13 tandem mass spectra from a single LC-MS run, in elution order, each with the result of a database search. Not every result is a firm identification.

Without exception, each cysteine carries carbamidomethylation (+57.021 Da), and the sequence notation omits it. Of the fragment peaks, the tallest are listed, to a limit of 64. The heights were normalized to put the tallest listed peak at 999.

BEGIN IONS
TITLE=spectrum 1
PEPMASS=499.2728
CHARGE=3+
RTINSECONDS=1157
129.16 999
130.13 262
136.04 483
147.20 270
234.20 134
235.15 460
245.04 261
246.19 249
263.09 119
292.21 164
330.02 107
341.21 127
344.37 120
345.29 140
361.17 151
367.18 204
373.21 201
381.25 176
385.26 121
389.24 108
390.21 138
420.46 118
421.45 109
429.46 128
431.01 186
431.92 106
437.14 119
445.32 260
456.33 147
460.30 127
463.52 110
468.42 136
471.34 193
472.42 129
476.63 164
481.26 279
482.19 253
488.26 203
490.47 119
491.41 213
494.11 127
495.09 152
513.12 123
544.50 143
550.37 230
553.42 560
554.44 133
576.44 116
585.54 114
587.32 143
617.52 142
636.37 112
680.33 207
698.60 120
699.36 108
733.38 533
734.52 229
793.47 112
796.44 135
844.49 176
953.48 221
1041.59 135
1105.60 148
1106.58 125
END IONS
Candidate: VYKPM[+15.9949]QPGPHVVK
Probability: 99%
PTMs: oxidation on M5 | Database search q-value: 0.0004 | Taxon: Homo sapiens | Residues the ladder does not order: V1-Y2, M5-Q6, G8-H10
Fragment annotation:
  129.16 y1-H2O
  553.42 y10 2+
  733.38 y7
  136.04 imm. Y
  235.15 a2
  147.20 y1
  246.19 y2
  734.52 y7 M+1
  367.18 y7 2+
  488.26 b4
  373.21 b3-H2O or b6-H2O 2+
  431.01 b7 2+ or y8 2+
  844.49 y8-NH3
  1105.60 y10
  617.52 y11 2+
  345.29 y3
  460.30 a4
  1106.58 y10 M+1
  263.09 b2
  576.44 b10 2+
  636.37 y6

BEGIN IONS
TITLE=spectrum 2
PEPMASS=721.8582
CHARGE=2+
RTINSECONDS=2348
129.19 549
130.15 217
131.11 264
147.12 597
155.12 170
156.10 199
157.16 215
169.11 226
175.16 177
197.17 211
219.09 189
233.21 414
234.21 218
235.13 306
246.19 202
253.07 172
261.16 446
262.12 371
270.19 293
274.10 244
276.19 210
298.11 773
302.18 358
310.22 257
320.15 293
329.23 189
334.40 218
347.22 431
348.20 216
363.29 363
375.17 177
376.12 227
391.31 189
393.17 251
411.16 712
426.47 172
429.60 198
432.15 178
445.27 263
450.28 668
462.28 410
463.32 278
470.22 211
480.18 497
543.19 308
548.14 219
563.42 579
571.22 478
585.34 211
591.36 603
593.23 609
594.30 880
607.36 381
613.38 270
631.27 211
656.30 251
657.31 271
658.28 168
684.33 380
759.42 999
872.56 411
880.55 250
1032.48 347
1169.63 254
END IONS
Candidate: LCHCLPVLSTDK
Probability: 99%
PTMs: only the fixed ones | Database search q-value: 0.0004 | Taxon: Homo sapiens | Residues the ladder does not order: L1-C2
Fragment annotation:
  759.42 y7
  411.16 b3
  450.28 y4
  591.36 b10 2+
  147.12 y1
  563.42 y5
  129.19 y1-H2O
  571.22 b4
  872.56 y8
  684.33 b5
  363.29 y3
  1032.48 y9
  543.19 a4
  1169.63 y10
  656.30 a5
  393.17 b3-H2O
  880.55 b7
  274.10 b2
  585.34 y10 2+
  246.19 a2
  391.31 b6 2+

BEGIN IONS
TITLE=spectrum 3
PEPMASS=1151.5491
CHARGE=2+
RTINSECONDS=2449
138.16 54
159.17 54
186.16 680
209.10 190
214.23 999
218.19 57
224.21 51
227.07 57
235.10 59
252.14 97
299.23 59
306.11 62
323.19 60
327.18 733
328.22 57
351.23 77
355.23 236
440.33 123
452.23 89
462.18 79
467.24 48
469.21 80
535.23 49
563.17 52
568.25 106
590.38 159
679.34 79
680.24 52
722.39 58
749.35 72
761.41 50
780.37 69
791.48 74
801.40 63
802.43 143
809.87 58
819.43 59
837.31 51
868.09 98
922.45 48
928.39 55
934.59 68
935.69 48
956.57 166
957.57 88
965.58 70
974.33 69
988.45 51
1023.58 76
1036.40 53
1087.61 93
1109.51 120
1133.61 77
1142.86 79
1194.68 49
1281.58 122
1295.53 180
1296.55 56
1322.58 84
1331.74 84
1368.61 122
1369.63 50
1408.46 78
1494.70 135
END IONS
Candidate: NVIIWGNHSSTQYPDVNHAK with a sodium ion in place of a proton (+21.982 Da); the site is not settled
Probability: 90%
Taxon: Homo sapiens
Fragment annotation:
  214.23 b2
  327.18 b3
  186.16 a2
  355.23 y3
  802.43 y7
  440.33 b4
  1368.61 y12
  1281.58 y11
  568.25 y5
  868.09 b15 2+
  452.23 y4-NH3
  469.21 y4
  965.58 y8
  780.37 b7-NH3
  934.59 b8
  801.40 y14-H2O 2+
  299.23 a3
  218.19 y2
  159.17 imm. W
  988.45 y17 2+
  1369.63 y12 M+1
  1194.68 y10
  935.69 b8 M+1

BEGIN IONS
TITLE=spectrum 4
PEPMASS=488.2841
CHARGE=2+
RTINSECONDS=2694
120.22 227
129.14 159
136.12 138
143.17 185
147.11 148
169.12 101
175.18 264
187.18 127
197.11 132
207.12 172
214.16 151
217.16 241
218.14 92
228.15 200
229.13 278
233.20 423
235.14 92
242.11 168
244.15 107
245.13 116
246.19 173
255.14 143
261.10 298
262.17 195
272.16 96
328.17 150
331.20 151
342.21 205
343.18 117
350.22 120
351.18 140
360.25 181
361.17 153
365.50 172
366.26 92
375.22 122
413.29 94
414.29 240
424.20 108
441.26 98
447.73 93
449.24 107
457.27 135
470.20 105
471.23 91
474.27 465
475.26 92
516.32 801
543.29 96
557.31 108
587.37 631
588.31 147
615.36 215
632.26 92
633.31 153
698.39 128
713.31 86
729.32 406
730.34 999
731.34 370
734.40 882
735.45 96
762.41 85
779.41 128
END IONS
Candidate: AGIFLNNVK
Probability: 99%
PTMs: none | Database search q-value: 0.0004 | Taxon: Homo sapiens | Residues the ladder does not order: A1-I3
Fragment annotation:
  730.34 b7
  734.40 y6
  587.37 y5
  474.27 y4
  731.34 b7 M+1
  229.13 y2-NH3
  120.22 imm. F
  342.21 y3-H2O
  228.15 y2-H2O
  360.25 y3
  246.19 y2
  242.11 b3
  129.14 b2 or y1-H2O
  214.16 a3
  147.11 y1
  588.31 y5 M+1
  457.27 y4-NH3
  735.45 y6 M+1
  475.26 y4 M+1

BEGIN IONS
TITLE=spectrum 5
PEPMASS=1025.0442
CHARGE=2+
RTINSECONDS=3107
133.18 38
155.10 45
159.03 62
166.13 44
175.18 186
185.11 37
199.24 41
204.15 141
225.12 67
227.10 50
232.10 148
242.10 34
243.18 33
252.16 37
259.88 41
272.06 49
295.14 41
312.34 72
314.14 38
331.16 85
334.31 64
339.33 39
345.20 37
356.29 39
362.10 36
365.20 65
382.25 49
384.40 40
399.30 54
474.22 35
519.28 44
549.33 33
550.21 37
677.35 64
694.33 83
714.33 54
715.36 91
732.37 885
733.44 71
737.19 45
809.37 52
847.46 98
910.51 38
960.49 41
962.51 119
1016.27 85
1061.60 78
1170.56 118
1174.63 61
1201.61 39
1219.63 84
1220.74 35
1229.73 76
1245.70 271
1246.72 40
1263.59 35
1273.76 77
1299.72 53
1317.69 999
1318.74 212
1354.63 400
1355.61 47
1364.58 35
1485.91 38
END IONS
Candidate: LLEAQIATGGIIDPVHSHR + a sodium ion in place of a proton (+21.982 Da) (site open)
Probability: 40%
Fragment annotation:
  1317.69 b13
  732.37 y6
  1318.74 b13 M+1
  175.18 y1
  1170.56 y11-NH3
  847.46 y7
  715.36 y6-NH3
  1016.27 prec-H2O 2+
  1061.60 a11
  312.34 y2
  399.30 y3
  714.33 y6-H2O
  1299.72 b13-H2O
  227.10 b2
  382.25 y3-NH3
  519.28 y4-NH3
  199.24 a2
  960.49 y8
  295.14 y2-NH3
  1485.91 a15
  549.33 a5

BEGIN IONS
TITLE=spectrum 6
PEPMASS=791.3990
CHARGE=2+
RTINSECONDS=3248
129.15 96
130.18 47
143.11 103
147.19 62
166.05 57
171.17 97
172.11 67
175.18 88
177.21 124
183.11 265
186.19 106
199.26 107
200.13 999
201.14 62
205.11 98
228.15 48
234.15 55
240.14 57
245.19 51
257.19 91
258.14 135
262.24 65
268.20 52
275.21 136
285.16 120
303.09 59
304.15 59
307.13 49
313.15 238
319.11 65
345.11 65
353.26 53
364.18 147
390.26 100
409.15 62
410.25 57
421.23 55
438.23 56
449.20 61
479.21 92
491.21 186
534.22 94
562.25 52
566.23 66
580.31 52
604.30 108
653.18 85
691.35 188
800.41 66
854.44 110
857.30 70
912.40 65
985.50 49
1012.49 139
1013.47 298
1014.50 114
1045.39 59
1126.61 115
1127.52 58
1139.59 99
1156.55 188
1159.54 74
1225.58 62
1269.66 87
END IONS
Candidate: AQIIGNMYSLTDQK
Probability: 99%
PTMs: none | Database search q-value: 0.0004 | Taxon: Homo sapiens | Residues the ladder does not order: A1-Q2, G5-N6
Fragment annotation:
  200.13 b2
  183.11 b2-NH3
  313.15 b3
  1156.55 y10
  691.35 y6
  491.21 y4
  275.21 y2
  258.14 y2-NH3
  285.16 a3
  854.44 y7
  604.30 y5
  390.26 y3
  1139.59 y10-NH3
  129.15 y1-H2O
  257.19 y2-H2O
  1269.66 y11
  409.15 b4-NH3
  147.19 y1
  580.31 b6-NH3
  985.50 y8

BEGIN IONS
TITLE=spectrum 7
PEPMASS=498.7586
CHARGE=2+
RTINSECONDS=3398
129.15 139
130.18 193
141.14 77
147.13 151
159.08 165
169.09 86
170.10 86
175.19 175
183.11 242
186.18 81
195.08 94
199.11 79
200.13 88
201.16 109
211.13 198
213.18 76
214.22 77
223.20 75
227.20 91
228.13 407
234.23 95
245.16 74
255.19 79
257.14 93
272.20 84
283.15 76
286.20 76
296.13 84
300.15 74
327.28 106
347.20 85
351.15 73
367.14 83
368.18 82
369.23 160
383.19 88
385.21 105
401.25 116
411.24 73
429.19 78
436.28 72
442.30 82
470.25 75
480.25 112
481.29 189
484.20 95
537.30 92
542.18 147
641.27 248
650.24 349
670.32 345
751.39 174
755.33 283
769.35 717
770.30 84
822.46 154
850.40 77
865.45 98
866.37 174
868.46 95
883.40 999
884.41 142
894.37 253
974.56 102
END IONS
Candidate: LNVWDLSK + a sodium ion in place of a proton (+21.982 Da) (site open)
Probability: 90%
Fragment annotation:
  883.40 y7
  769.35 y6
  228.13 b2
  650.24 b5
  670.32 y5
  211.13 b2-NH3
  751.39 y6-H2O
  866.37 y7-NH3
  159.08 imm. W
  147.13 y1
  884.41 y7 M+1
  129.15 y1-H2O
  327.28 b3
  385.21 y6 2+
  234.23 y2
  484.20 y4
  200.13 a2
  347.20 y3
  770.30 y6 M+1
  442.30 y7 2+
  850.40 b7

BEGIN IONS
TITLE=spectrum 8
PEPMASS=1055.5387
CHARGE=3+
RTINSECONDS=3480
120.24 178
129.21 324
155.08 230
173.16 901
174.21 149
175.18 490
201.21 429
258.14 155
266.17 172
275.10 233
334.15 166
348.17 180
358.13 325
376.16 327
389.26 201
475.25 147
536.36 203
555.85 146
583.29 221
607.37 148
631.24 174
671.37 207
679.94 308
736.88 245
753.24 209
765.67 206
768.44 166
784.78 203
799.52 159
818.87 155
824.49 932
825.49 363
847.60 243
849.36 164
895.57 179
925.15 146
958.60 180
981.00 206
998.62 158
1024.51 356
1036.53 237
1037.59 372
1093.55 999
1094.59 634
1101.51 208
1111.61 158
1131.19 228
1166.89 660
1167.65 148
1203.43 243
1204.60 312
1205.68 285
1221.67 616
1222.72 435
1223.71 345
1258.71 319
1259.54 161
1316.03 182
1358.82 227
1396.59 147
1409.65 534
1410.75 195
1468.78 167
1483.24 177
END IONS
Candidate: SIFGEDALANVSIEKPIHQGPDAAVTGHIR plus a sodium ion in place of a proton (+21.982 Da), site not determined
Probability: 90%
Taxon: Homo sapiens
Fragment annotation:
  1093.55 y11
  824.49 y8
  173.16 a2
  1166.89 y22 2+
  1094.59 y11 M+1
  1221.67 y12
  1409.65 y27 2+
  175.18 y1
  1222.72 y12 M+1
  201.21 b2
  825.49 y8 M+1
  1024.51 y19 2+
  1258.71 y24 2+
  1204.60 b12
  679.94 y13 2+
  1205.68 b12 M+1
  847.60 b16 2+
  1036.53 y10
  1131.19 y21 2+
  1358.82 y13
  583.29 y5
  981.00 y18 2+
  784.78 y15 2+
  1316.03 y25 2+
  348.17 b3
  120.24 imm. F
  1483.24 y28 2+
  631.24 b6-H2O
  1468.78 b14
  849.36 y16 2+

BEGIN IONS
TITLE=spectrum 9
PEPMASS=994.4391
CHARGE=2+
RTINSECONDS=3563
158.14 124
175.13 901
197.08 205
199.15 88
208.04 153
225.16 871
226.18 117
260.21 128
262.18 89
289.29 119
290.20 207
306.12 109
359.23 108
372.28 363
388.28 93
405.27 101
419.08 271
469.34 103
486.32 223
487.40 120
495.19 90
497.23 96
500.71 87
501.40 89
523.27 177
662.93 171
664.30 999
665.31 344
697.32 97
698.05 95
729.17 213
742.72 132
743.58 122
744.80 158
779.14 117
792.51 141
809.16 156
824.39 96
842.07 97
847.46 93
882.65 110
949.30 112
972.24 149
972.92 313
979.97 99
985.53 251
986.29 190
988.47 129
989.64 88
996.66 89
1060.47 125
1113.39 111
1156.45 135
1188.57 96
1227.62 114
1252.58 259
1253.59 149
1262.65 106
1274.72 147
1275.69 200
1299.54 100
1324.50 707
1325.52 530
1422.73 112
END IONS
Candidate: SHFEQWGTLTDCVVMR, carrying a sodium ion in place of a proton (+21.982 Da) at an undetermined site
Probability: 90%
Fragment annotation:
  664.30 y5
  175.13 y1
  225.16 b2
  1324.50 b11
  1325.52 b11 M+1
  372.28 b3
  665.31 y5 M+1
  985.53 prec-H2O 2+
  486.32 y4-H2O
  197.08 a2
  662.93 b11 2+
  809.16 y13 2+
  792.51 b13 2+
  1156.45 y10-NH3
  158.14 y1-NH3
  882.65 y14 2+
  306.12 y2
  405.27 y3
  842.07 b14 2+
  388.28 y3-NH3
  501.40 b4

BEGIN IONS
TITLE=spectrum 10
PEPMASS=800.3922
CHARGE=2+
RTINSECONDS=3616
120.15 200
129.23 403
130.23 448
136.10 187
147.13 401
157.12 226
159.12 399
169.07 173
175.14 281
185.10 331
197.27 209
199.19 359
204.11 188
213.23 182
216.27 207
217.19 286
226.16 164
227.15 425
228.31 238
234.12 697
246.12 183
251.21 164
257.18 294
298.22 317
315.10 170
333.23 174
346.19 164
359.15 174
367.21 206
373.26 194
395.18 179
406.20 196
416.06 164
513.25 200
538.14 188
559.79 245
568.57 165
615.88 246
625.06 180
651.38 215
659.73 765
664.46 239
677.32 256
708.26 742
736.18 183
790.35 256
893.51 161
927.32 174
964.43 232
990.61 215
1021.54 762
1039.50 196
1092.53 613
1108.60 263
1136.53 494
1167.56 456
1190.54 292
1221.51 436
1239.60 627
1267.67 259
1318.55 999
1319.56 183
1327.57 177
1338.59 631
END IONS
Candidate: FGGGNPELLTQMVSK plus a sodium ion in place of a proton (+21.982 Da), site not determined
Probability: 40%
Fragment annotation:
  234.12 y2 or a3
  1338.59 y12
  1136.53 b11
  1167.56 y10
  147.13 y1
  1267.67 b12
  513.25 b6-NH3
  333.23 y3
  315.10 y3-H2O
  416.06 b5-NH3

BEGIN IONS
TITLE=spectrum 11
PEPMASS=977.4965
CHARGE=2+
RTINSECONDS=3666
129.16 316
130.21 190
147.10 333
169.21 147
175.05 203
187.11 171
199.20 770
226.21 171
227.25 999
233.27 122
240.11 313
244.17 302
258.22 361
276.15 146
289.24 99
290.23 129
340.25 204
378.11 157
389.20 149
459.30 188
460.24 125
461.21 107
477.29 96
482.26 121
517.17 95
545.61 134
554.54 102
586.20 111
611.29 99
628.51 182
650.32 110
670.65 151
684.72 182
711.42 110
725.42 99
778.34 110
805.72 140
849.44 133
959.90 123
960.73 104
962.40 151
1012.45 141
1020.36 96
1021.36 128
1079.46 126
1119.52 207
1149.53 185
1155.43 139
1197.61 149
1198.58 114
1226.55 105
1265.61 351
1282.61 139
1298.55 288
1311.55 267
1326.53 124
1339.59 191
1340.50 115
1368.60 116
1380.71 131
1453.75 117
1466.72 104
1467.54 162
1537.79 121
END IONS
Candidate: unknown

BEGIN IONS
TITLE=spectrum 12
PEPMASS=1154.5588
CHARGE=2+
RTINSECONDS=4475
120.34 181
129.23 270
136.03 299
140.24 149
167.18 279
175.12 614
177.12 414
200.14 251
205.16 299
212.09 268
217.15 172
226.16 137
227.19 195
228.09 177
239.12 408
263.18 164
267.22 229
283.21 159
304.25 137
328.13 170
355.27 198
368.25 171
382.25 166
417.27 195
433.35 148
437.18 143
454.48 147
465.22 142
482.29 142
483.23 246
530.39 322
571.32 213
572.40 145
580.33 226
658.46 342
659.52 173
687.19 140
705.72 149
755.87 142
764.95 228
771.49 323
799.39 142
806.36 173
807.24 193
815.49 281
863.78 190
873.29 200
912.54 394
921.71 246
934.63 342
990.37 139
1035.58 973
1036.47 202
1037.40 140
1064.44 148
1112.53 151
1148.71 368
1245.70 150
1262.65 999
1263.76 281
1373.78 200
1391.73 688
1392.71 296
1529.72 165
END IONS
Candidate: GFFDPN[+0.9840]THENLTYLQLLER
Probability: 85%
Alternative assignments: GFFDPNTHEN[+0.9840]LTYLQLLER (confidence 10%)
Same sequence; the site is what is uncertain.
PTMs: deamidation on N6 | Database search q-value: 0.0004 | Residues the ladder does not order: G1-F2, F3-D4, P5-N6
Fragment annotation (first sequence):
  1262.65 y10
  1035.58 y8
  1391.73 y11
  175.12 y1
  177.12 a2
  912.54 y15-H2O 2+
  1148.71 y9
  658.46 y5
  934.63 y7
  771.49 y6
  530.39 y4
  136.03 imm. Y
  205.16 b2
  1392.71 y11 M+1
  1263.76 y10 M+1
  815.49 y13 2+
  921.71 y15 2+
  764.95 y12 2+
  1036.47 y8 M+1
  1373.78 y11-H2O
  417.27 y3
  659.52 y5 M+1
  1245.70 y10-NH3
  304.25 y2

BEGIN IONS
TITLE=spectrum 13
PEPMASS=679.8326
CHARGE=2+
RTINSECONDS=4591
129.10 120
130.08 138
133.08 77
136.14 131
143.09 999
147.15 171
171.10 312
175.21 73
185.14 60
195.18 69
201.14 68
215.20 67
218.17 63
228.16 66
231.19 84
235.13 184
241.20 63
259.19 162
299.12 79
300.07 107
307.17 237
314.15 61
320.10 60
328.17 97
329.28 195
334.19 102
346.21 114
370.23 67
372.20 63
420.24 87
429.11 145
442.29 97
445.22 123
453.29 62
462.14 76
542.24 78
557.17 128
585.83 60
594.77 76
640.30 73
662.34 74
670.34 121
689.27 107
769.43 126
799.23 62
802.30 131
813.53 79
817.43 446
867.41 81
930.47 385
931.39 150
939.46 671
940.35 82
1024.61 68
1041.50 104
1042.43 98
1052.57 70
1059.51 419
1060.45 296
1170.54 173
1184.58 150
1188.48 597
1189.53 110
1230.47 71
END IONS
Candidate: GIEELFLDLCK + a sodium ion in place of a proton (+21.982 Da) (site open)
Probability: 90%
Taxon: Homo sapiens
Fragment annotation:
  143.09 a2
  939.46 b8
  1188.48 y9
  817.43 y6
  1059.51 y8
  930.47 y7
  171.10 b2
  1060.45 y8 M+1
  307.17 y2
  1170.54 y9-H2O
  147.15 y1
  1184.58 a10
  931.39 y7 M+1
  429.11 b4
  130.08 y1-NH3
  802.30 b7
  557.17 y4
  670.34 y5
  129.10 y1-H2O
  1189.53 y9 M+1
  689.27 b6
  300.07 b3
  1041.50 y8-H2O
  420.24 y3
  940.35 b8 M+1
  542.24 b5
  594.77 y9 2+
  1052.57 b9
  1024.61 a9
  585.83 y9-H2O 2+

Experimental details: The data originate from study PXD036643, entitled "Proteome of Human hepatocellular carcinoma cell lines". Sample from Homo sapiens. Cells lysed in T-PER with sonication, FASP trypsin digestion, high-pH reversed-phase tip fractionation into six fractions; nanoLC C18 80-min gradient on Orbitrap Fusion Lumos, DDA with HCD and ion-trap MS2. Experimental condition: run type: fraction series; strain: HCCLM3; material: cultured cells; health: hepatocellular carcinoma; medium: DMEM with 10% fetal bovine serum; extract: whole-cell lysate tryptic peptides, high-pH reversed-phase fractionated; fraction: 5. Digestion was done with trypsin. Fragmentation used: HCD. MS2 resolution: low (0.5 m/z tolerance).